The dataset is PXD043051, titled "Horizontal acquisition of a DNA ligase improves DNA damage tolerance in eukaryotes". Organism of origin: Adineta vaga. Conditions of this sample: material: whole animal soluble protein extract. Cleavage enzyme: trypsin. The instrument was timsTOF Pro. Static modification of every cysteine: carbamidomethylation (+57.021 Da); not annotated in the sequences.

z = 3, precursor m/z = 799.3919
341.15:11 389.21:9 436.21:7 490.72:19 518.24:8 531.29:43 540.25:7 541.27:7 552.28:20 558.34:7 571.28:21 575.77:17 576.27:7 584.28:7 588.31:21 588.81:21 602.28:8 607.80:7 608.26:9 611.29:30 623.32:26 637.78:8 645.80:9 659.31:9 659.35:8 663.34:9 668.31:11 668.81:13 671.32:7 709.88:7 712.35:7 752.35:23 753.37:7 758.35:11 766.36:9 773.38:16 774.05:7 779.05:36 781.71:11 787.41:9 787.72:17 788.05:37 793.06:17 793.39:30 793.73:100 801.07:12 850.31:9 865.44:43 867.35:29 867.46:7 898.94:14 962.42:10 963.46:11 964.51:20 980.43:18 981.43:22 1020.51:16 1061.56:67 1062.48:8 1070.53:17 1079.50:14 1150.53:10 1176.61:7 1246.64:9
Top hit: QQTLEDQIVAANPVLEAYGNAK with an aluminium ion in place of three protons (+23.958 Da) (unlocalised)
Est. probability: 90%
Interpreted peaks:
341.15 11 b3-NH3
389.21 9 y4
436.21 7 ?
490.72 19 ?
518.24 8 ?
531.29 43 y10++
540.25 7 ?
541.27 7 ?
552.28 20 y5
558.34 7 ?
571.28 21 ?
575.77 17 ?
576.27 7 ?
584.28 7 ?
588.31 21 y11++
588.81 21 y11++ 13C
602.28 8 ?
607.80 7 ?
608.26 9 ?
611.29 30 ?
623.32 26 y6
637.78 8 ?
645.80 9 ?
659.31 9 ?
659.35 8 y13++
663.34 9 ?
668.31 11 ?
668.81 13 ?
671.32 7 ?
709.88 7 ?
712.35 7 ?
752.35 23 y7
753.37 7 ?
758.35 11 ?
766.36 9 ?
773.38 16 ?
774.05 7 ?
779.05 36 ?
781.71 11 ?
787.41 9 ?
787.72 17 ?
788.05 37 ?
793.06 17 ?
793.39 30 precursor-H2O+++
793.73 100 precursor-NH3+++
801.07 12 ?
850.31 9 b7-NH3
865.44 43 y8
867.35 29 b7
867.46 7 ?
898.94 14 y17++
962.42 10 b8-H2O
963.46 11 y18++
964.51 20 y9
980.43 18 b8
981.43 22 b8 13C
1020.51 16 ?
1061.56 67 y10
1062.48 8 b9-NH3
1070.53 17 y20++
1079.50 14 b9
1150.53 10 b10
1176.61 7 ?
1246.64 9 y12